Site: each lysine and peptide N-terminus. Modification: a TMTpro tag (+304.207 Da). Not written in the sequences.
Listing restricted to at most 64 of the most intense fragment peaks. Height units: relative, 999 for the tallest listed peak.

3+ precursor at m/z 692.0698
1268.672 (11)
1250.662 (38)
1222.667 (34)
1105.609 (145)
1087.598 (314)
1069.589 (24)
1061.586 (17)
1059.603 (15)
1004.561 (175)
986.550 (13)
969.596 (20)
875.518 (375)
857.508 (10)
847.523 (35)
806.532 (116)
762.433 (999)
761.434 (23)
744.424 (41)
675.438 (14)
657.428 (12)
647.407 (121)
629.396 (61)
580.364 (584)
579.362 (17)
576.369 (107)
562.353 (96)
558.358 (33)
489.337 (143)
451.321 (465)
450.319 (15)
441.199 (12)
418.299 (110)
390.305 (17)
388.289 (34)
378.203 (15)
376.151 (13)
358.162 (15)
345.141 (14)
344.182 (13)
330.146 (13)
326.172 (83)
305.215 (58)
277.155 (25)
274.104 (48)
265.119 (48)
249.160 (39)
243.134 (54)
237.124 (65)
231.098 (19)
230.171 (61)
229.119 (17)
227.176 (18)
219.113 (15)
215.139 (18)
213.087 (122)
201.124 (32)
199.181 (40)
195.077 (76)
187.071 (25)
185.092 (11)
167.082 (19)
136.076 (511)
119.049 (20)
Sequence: LASADIETYLLEK (confident, 99%)
Modifications: only the fixed ones
Precursor mass error: +1.0 ppm
Cleavages seen: 11 of 12
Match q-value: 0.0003
Peak annotations:
* 136.076 = imm(Y)
* 187.071 = internal-AD
* 199.181 = internal-LL-CO
* 201.124 = internal-DI-CO
* 213.087 = internal-ET-H2O
* 215.139 = internal-IE-CO
* 227.176 = internal-LL
* 229.119 = internal-DI
* 231.098 = internal-ET
* 237.124 = internal-TY-CO
* 243.134 = internal-IE
* 249.160 = internal-YL-CO
* 265.119 = internal-TY
* 274.104 = internal-SAD
* 277.155 = internal-YL
* 305.215 = intact tag
* 326.172 = internal-IET-H2O
* 344.182 = internal-IET
* 345.141 = internal-ASAD
* 358.162 = internal-DIE
* 378.203 = internal-TYL
* 390.305 = a1+
* 418.299 = b1+
* 451.321 = y1+
* 489.337 = b2+
* 558.358 = b3-H2O+
* 562.353 = y2-H2O+
* 576.369 = b3+
* 580.364 = y2+
* 629.396 = b4-H2O+
* 647.407 = b4+
* 675.438 = y3-H2O+
* 744.424 = b5-H2O+
* 762.433 = b5+
* 806.532 = y4+
* 847.523 = a6+
* 857.508 = b6-H2O+
* 875.518 = b6+
* 969.596 = y5+
* 986.550 = b7-H2O+
* 1004.561 = b7+
* 1087.598 = b8-H2O+
* 1105.609 = b8+
* 1250.662 = b9-H2O+
* 1268.672 = b9+

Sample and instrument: Taxon: Mus musculus. Sample conditions: strain: C57BL/6J; genotype: wild type; mixed in run: ages 6, 15, 24 and 30 months. Proteolysis: trypsin. The instrument in this experiment was Orbitrap Fusion Lumos.